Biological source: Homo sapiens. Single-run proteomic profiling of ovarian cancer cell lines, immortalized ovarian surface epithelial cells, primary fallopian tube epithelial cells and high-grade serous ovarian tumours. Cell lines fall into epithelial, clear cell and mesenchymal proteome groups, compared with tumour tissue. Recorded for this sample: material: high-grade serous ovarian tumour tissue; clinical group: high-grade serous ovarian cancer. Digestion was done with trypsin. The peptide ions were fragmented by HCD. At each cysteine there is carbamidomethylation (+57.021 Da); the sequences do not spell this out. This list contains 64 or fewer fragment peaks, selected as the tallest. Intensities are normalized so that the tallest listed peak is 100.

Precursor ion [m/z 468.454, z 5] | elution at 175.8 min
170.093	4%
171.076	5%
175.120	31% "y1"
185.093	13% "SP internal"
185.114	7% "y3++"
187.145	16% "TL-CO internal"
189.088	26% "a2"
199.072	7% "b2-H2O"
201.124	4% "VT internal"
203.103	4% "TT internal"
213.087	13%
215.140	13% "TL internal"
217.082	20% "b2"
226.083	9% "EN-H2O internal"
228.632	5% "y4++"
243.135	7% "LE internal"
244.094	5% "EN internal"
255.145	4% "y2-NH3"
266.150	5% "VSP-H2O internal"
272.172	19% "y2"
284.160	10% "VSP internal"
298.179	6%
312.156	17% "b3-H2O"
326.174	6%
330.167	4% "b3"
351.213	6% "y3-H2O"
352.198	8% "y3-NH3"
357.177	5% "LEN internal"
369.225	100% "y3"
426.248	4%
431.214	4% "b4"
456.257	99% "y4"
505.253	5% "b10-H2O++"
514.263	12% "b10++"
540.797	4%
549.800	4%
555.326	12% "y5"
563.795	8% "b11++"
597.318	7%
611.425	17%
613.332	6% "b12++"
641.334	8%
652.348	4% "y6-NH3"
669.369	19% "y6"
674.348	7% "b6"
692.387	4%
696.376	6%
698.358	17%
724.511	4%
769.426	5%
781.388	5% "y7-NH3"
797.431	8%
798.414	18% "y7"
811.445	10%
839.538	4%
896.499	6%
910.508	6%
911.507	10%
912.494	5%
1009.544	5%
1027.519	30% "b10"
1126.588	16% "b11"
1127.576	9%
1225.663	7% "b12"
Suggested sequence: DTLTSRPAQGVVTTLENVSPPR (confidence 99%)
PTMs: none | Bonds covered: 14 of 21 | From protein: Fibronectin (FN1, P02751) | Location: 1888-1909 | Protein's organism: Homo sapiens